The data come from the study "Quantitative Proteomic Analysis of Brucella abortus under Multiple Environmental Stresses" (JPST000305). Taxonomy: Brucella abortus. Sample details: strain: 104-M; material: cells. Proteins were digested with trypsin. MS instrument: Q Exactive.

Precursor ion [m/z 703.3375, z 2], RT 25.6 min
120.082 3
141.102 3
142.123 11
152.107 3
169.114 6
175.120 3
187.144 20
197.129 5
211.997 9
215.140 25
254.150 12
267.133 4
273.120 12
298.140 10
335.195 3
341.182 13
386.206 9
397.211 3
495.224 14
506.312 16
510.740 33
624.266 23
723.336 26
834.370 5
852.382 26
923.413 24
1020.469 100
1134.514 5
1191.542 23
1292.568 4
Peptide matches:
1. LTGNPAEVEC(cam)STK (99%)
Intensity explained: 84% | Bonds covered: 10 of 12 | Species: Brucella abortus | Measured neutral mass: 1404.660 Da | Residues whose order the peaks leave open: S11-K13
Annotation: [(187.144, "a2"), (197.129, "b2-H2O"), (215.140, "b2"), (254.150, "b3-H2O"), (273.120, "TGN internal"), (298.140, "PAE internal"), (335.195, "y3"), (386.206, "b4"), (397.211, "PAEV internal"), (495.224, "y4"), (510.740, "y9 2+"), (624.266, "y5"), (723.336, "y6"), (834.370, "y7-H2O"), (852.382, "y7"), (923.413, "y8"), (1020.469, "y9"), (1134.514, "y10"), (1191.542, "y11"), (1292.568, "y12")]